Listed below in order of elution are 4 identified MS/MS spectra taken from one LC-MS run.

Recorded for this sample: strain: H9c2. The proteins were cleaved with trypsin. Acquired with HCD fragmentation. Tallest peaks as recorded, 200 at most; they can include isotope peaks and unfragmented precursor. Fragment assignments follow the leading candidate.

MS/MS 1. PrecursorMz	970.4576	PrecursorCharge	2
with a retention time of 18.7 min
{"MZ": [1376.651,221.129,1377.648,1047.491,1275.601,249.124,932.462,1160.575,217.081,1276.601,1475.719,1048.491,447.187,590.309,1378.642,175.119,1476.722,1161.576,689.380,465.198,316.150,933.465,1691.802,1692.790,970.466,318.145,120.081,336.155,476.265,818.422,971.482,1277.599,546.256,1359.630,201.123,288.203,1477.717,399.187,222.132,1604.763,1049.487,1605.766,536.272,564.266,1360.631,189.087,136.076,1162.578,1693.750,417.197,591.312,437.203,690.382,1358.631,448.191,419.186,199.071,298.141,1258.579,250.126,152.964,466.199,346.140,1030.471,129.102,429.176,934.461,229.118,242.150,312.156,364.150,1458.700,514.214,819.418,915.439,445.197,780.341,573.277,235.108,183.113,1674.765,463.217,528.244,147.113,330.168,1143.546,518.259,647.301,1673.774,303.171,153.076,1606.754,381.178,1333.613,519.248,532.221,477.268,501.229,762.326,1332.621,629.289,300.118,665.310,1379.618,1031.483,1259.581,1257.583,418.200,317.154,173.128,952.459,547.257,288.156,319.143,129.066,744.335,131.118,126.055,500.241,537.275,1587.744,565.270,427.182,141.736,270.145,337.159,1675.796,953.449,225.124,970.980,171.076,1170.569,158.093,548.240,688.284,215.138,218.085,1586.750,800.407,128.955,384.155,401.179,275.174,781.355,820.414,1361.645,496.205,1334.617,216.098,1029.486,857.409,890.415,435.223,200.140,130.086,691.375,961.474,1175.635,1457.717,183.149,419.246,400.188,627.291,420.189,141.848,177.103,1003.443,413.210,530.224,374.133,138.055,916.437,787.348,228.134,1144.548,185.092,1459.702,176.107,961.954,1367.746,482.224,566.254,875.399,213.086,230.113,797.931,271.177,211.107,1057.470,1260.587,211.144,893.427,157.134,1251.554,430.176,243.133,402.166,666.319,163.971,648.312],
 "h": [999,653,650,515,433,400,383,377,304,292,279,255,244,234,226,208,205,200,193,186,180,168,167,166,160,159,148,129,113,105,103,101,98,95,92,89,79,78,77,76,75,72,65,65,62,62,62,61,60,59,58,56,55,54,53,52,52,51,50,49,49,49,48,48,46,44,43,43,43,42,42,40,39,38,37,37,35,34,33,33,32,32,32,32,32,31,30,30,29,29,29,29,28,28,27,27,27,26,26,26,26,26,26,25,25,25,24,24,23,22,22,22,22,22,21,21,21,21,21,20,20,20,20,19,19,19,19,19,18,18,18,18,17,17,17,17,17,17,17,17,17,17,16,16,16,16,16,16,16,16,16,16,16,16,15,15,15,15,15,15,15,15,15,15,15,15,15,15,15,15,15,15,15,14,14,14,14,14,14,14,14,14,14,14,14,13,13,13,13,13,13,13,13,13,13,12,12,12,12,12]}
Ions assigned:
| m/z | ion |
|---|---|
| 120.081 | imm(F) |
| 158.093 | y1-NH3 |
| 173.128 | internal VT-CO |
| 175.119 | y1 |
| 183.113 | internal VT-H2O |
| 189.087 | internal SE-CO |
| 199.071 | internal SE-H2O |
| 201.123 | internal VT |
| 211.107 | internal EV-H2O |
| 217.081 | internal SE |
| 218.085 | internal SE isotope |
| 221.129 | a2 |
| 222.132 | a2 isotope |
| 229.118 | internal EV |
| 235.108 | internal FS |
| 249.124 | b2 |
| 250.126 | b2 isotope |
| 271.177 | y2-NH3 |
| 288.203 | y2 |
| 298.141 | internal SEV-H2O |
| 312.156 | internal EVT-H2O |
| 316.150 | internal SEV |
| 317.154 | internal SEV isotope |
| 318.145 | b3-H2O |
| 330.168 | internal EVT |
| 336.155 | b3 |
| 337.159 | b3 isotope |
| 346.140 | internal FSE-H2O |
| 364.150 | internal FSE |
| 417.197 | internal SEVT |
| 418.200 | internal SEVT isotope |
| 419.246 | y3 |
| 437.203 | a4 |
| 447.187 | b4-H2O |
| 448.191 | b4-H2O isotope |
| 463.217 | internal FSEV |
| 465.198 | b4 |
| 466.199 | b4 isotope |
| 476.265 | y4 |
| 477.268 | y4 isotope |
| 536.272 | a5 |
| 537.275 | a5 isotope |
| 546.256 | b5-H2O |
| 547.257 | b5-H2O isotope |
| 564.266 | b5 |
| 565.270 | b5 isotope |
| 573.277 | y5-NH3 |
| 590.309 | y5 |
| 591.312 | y5 isotope |
| 647.301 | b6-H2O |
| 665.310 | b6 |
| 666.319 | b6 isotope |
| 689.380 | y6 |
| 690.382 | y6 isotope |
| 762.326 | b7-H2O |
| 780.341 | b7 |
| 800.407 | y7-H2O |
| 818.422 | y7 |
| 819.418 | y7 isotope |
| 820.414 | y7 2nd isotope |
| 893.427 | b8 |
| 915.439 | y8-NH3 |
| 916.437 | y8-NH3 isotope |
| 932.462 | y8 |
| 933.465 | y8 isotope |
| 934.461 | y8 2nd isotope |
| 1029.486 | y9-H2O |
| 1030.471 | y9-NH3 |
| 1031.483 | y9-NH3 isotope |
| 1047.491 | y9 |
| 1048.491 | y9 isotope |
| 1049.487 | y9 2nd isotope |
| 1143.546 | y10-NH3 |
| 1144.548 | y10-NH3 isotope |
| 1160.575 | y10 |
| 1161.576 | y10 isotope |
| 1162.578 | y10 2nd isotope |
| 1257.583 | y11-H2O |
| 1258.579 | y11-NH3 |
| 1259.581 | y11-NH3 isotope |
| 1260.587 | y11-NH3 2nd isotope |
| 1275.601 | y11 |
| 1276.601 | y11 isotope |
| 1277.599 | y11 2nd isotope |
| 1358.631 | y12-H2O |
| 1359.630 | y12-NH3 |
| 1360.631 | y12-NH3 isotope |
| 1361.645 | y12-NH3 2nd isotope |
| 1376.651 | y12 |
| 1377.648 | y12 isotope |
| 1378.642 | y12 2nd isotope |
| 1457.717 | y13-H2O |
| 1458.700 | y13-NH3 |
| 1459.702 | y13-NH3 isotope |
| 1475.719 | y13 |
| 1476.722 | y13 isotope |
| 1477.717 | y13 2nd isotope |
| 1586.750 | y14-H2O |
| 1587.744 | y14-NH3 |
| 1604.763 | y14 |
| 1605.766 | y14 isotope |
| 1673.774 | y15-H2O |
| 1674.765 | y15-H2O isotope |
| 1691.802 | y15 |
Proposed peptides:
1) TFSEVTDLDNEVNGMLR (firm, 99%)
Share of listed intensity explained: 82%; Cleavages seen: 15 of 16

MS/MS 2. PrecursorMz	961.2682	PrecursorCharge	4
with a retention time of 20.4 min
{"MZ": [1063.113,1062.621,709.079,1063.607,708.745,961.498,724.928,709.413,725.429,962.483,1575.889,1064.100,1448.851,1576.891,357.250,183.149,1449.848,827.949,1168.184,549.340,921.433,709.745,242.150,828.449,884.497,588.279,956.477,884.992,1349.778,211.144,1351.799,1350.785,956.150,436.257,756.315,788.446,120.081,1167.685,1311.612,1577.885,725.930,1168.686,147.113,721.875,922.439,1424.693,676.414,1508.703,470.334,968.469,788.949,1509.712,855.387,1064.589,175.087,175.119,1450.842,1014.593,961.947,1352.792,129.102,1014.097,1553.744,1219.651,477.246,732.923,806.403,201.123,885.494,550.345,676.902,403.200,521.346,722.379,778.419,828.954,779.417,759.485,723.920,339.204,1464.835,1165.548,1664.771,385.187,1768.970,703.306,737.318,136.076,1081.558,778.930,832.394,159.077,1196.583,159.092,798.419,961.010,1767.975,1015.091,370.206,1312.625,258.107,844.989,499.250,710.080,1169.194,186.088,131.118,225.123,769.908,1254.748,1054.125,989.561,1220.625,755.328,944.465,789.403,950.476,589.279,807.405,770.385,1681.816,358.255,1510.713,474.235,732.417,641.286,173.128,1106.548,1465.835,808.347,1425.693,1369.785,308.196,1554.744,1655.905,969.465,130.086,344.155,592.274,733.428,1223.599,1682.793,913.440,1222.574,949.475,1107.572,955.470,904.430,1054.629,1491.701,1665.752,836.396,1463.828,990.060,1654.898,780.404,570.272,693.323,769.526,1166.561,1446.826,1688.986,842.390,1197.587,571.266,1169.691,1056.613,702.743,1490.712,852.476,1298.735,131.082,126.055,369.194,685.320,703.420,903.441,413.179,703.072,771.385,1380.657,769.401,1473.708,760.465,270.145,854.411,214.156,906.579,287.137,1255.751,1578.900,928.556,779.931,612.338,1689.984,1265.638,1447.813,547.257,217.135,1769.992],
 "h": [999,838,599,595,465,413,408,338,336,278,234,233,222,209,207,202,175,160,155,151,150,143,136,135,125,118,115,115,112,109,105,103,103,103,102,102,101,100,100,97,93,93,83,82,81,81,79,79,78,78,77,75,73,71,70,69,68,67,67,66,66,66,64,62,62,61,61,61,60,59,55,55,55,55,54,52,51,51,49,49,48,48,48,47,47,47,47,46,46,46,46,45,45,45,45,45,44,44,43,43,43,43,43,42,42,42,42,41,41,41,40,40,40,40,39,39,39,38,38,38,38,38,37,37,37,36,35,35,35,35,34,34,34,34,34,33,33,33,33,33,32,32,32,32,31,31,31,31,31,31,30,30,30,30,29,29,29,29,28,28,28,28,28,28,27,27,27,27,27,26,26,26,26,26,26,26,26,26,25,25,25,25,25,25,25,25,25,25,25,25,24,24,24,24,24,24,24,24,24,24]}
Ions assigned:
| m/z | ion |
|---|---|
| 120.081 | imm(F) |
| 129.102 | y1-H2O |
| 130.086 | y1-NH3 |
| 147.113 | y1 |
| 173.128 | a2 |
| 201.123 | b2 |
| 270.145 | b3-H2O |
| 287.137 | internal TGQ |
| 308.196 | internal PLP |
| 339.204 | internal QPL |
| 344.155 | internal GTGQ |
| 357.250 | y3 |
| 358.255 | y3 isotope |
| 403.200 | internal PFGT |
| 436.257 | internal QPLP |
| 470.334 | y4 |
| 549.340 | internal PPLQI |
| 550.345 | internal PPLQI isotope |
| 588.279 | internal PFGTGQ |
| 589.279 | internal PFGTGQ isotope |
| 693.323 | b7 |
| 708.745 | y19+++ |
| 709.079 | y19+++ isotope |
| 709.413 | y19+++ 2nd isotope |
| 709.745 | y19+++ 3rd isotope |
| 788.446 | y14++ |
| 788.949 | y14++ isotope |
| 806.403 | b8 |
| 807.405 | b8 isotope |
| 844.989 | y15++ |
| 906.579 | y8 |
| 921.433 | b9 |
| 922.439 | b9 isotope |
| 1062.621 | y19++ |
| 1063.113 | y19++ isotope |
| 1063.607 | y19++ 2nd isotope |
| 1064.100 | y19++ 3rd isotope |
| 1165.548 | b11 |
| 1167.685 | y21++ |
| 1168.184 | y21++ isotope |
| 1168.686 | y21++ 2nd isotope |
| 1169.194 | y21++ 3rd isotope |
| 1222.574 | b12 |
| 1508.703 | b15 |
| 1509.712 | b15 isotope |
| 1510.713 | b15 2nd isotope |
| 1575.889 | y14 |
| 1576.891 | y14 isotope |
| 1577.885 | y14 2nd isotope |
| 1578.900 | y14 3rd isotope |
Proposed peptides:
1) LSSSFGNLDPFGTGQPLPPLQIPQQTSQHSIVLPLK (good, 90%)
Share of listed intensity explained: 46%; Cleavages seen: 14 of 35

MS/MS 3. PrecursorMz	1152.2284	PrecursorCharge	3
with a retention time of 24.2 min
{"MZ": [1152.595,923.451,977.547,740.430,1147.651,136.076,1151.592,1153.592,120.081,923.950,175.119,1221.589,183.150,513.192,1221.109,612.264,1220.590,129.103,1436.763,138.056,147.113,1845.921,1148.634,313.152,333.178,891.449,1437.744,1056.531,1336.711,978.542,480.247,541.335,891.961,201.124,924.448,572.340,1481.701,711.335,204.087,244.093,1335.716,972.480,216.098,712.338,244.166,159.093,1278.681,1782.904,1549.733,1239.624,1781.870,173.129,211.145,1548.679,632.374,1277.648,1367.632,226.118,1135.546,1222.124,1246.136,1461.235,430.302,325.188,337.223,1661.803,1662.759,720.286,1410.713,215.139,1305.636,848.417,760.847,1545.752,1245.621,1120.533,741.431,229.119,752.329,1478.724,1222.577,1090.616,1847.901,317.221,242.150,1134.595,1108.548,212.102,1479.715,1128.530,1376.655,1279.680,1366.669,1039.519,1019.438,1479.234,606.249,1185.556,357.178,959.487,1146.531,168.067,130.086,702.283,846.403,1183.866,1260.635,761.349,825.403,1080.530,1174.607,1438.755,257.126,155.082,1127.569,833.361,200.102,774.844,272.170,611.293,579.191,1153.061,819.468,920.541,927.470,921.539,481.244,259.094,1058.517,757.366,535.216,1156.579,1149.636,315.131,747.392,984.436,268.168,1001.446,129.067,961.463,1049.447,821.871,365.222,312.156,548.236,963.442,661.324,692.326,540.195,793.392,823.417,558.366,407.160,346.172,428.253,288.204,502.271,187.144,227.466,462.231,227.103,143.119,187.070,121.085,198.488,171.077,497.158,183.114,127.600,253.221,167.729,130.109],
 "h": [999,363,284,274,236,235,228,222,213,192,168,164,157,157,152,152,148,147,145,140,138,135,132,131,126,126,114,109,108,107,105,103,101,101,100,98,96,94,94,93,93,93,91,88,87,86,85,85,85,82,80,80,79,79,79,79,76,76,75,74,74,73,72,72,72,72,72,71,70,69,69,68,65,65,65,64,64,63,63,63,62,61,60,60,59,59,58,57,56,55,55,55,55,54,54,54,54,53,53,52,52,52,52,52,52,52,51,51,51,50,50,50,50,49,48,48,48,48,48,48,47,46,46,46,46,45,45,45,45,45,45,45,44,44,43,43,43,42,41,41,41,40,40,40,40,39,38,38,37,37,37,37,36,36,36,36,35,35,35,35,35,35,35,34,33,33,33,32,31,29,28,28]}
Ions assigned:
| m/z | ion |
|---|---|
| 120.081 | imm(F) |
| 121.085 | imm(F) isotope |
| 129.103 | y1-H2O |
| 130.086 | y1-NH3 |
| 136.076 | imm(Y) |
| 147.113 | y1 |
| 159.093 | imm(W) |
| 317.221 | y3 |
| 407.160 | b3 |
| 430.302 | y4 |
| 535.216 | b4 |
| 541.335 | y5-NH3 |
| 558.366 | y5 |
| 606.249 | b5 |
| 774.844 | b12++ |
| 819.468 | y7 |
| 977.547 | y9 |
| 978.542 | y9 isotope |
| 1001.446 | b16-NH3++ |
| 1147.651 | y11 |
| 1278.681 | y12 |
| 1279.680 | y12 isotope |
| 1335.716 | y13 |
| 1336.711 | y13 isotope |
| 1436.763 | y14 |
| 1548.679 | b12 |
Proposed peptides:
1) YDQQAEEDLRNWIEEVTGMGIGTNFQLGLK (good, 90%)
Share of listed intensity explained: 19%; Cleavages seen: 14 of 29

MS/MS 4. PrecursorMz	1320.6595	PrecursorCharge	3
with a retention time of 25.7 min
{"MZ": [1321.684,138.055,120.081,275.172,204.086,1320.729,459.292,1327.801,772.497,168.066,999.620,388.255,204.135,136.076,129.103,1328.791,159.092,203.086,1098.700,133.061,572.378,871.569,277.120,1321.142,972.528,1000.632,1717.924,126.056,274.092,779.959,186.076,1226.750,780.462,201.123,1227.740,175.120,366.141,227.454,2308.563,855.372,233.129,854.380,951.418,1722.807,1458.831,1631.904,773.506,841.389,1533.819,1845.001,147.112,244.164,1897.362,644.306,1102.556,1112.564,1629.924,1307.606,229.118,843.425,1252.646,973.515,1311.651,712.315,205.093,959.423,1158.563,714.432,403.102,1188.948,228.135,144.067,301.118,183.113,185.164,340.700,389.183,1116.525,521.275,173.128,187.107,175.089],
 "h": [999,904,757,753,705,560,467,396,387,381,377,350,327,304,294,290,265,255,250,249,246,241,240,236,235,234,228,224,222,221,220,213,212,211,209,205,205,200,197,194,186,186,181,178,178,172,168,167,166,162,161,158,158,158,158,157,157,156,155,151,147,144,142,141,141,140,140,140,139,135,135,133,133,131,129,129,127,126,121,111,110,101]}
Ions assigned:
| m/z | ion |
|---|---|
| 120.081 | imm(F) |
| 129.103 | y1-H2O |
| 136.076 | imm(Y) |
| 147.112 | y1 |
| 175.089 | a2 |
| 187.107 | y2-NH3 |
| 203.086 | b2 |
| 204.135 | y2 |
| 275.172 | y3 |
| 388.255 | y4 |
| 389.183 | b4 |
| 459.292 | y5 |
| 572.378 | y6 |
| 772.497 | y8 |
| 773.506 | y8 isotope |
| 871.569 | y9 |
| 951.418 | b9 |
| 999.620 | y10 |
| 1000.632 | y10 isotope |
| 1098.700 | y11 |
| 1102.556 | y21-NH3++ |
| 1226.750 | y12 |
| 1327.801 | y13 |
| 1458.831 | y14 |
| 1629.924 | y16 |
Proposed peptides:
1) AMVSYGMNPVDLFEANDLFESGNMTQVQVSLLALAGK (good, 90%)
Share of listed intensity explained: 36%; Cleavages seen: 17 of 36